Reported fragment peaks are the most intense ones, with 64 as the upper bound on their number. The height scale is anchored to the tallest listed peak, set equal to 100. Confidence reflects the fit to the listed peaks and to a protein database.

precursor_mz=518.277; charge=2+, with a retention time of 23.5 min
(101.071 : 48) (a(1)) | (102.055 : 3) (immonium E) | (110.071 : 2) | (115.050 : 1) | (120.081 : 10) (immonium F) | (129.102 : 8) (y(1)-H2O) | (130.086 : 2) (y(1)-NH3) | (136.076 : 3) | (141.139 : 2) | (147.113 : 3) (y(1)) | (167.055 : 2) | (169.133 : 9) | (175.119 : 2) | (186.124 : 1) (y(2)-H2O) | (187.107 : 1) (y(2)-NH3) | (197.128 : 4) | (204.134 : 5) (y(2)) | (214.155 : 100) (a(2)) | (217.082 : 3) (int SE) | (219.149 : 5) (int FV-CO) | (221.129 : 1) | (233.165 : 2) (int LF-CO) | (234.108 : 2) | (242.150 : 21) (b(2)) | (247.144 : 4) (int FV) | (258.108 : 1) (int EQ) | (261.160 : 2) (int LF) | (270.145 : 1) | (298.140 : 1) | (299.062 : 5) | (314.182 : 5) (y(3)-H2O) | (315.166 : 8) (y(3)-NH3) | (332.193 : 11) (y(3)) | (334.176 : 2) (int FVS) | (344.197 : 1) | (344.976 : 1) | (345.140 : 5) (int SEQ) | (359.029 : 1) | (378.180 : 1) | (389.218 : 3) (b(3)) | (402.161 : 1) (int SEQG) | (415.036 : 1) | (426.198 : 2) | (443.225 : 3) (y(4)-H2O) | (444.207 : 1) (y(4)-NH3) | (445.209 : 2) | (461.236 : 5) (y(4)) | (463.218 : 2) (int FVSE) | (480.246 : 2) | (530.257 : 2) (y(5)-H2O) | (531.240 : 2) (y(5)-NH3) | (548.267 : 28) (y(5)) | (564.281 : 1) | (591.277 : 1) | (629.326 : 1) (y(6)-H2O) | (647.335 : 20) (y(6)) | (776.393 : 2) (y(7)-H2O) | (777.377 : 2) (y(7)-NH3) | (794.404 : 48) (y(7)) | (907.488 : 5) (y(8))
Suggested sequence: (+57.02)-ALFVSEQGK, fairly high
Calculated monoisotopic mass: 1034.5397 Da
Intensity explained: 88%
Bonds covered: 8 of 8
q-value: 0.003
Residues whose order the peaks leave open: none

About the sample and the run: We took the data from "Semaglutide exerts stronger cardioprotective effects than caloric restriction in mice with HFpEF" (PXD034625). Sample source (organism): Mus musculus. Proteins from plasma digested with trypsin, peptides fractionated offline (Dionex Ultimate 3000), separated by Easy-nLC 1200 and measured on Orbitrap Exploris 480 or Q Exactive HF; DDA library runs, DIA for samples. The sample: material: blood plasma. The protein sample was treated with trypsin for digestion. Precursors were fragmented using HCD.